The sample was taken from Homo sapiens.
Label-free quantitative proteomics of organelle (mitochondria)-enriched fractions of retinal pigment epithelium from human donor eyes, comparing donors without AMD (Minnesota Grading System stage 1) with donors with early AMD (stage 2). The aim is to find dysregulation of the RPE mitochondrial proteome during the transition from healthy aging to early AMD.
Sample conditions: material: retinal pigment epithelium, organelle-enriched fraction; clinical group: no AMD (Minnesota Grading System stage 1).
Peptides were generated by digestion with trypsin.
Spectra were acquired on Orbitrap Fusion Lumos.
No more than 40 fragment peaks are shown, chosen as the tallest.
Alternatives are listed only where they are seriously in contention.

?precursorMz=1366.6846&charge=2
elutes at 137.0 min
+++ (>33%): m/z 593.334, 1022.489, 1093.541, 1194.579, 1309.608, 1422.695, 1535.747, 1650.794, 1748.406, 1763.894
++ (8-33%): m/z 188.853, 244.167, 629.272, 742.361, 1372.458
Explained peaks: y5 593.33, b7 742.36, y9 1022.49, y10 1093.54, y11 1194.58, y12 1309.61, y13 1422.70, y14 1535.75, y15 1650.79, y16 1763.89
Best match: VVLDGEEVQIDILDTAGQEDYAAIR, probable, 90%
PTMs: none
Molecular formula: C118H190N30O44
Bond coverage: 10 of 24
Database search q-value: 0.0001
Order taken from the database: V1-E7, V8-Q9, G17-D20, Y21-R25